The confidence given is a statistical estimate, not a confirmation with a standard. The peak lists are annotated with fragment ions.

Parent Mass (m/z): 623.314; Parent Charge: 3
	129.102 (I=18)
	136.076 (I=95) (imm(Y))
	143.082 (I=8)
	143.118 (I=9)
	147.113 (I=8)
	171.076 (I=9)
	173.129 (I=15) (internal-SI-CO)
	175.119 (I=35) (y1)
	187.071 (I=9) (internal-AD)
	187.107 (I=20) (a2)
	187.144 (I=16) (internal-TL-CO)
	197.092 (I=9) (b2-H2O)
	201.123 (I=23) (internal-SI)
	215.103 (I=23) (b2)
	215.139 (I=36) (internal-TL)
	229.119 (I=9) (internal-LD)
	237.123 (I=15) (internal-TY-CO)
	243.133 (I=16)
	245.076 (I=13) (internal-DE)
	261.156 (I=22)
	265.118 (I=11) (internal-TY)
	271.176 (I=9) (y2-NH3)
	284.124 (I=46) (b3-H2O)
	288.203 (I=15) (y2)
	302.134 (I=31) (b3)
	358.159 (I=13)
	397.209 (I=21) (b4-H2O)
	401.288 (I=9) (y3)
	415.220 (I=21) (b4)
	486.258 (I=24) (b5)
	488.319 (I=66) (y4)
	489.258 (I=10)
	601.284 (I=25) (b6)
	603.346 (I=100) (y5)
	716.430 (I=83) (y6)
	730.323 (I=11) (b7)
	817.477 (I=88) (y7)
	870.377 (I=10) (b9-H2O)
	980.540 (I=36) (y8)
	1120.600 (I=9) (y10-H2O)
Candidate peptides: {"(+26)-TSSIADEGTYTLDSILR": "fairly confident"}
Modified residues: an acetaldehyde adduct on the N-terminus; Calculated mass: 1866.9211 Da; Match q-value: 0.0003; Protein match: Unconventional myosin-Va (Myo5a, Q99104); Location: 1648-1664; Taxon: Mus musculus; Precursor neutral mass: 1866.920 Da; Order not fixed by the main ion series: T1-S2, G8-T9

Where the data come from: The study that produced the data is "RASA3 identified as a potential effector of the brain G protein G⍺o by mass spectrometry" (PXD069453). Sampled organism(s): Mus musculus. Experimental condition: material: whole brain lysate immunoprecipitate; treatment: control IgG IP; extract: gel plug in-gel tryptic digest. Digest: trypsin. The instrument in this experiment was Q Exactive Plus.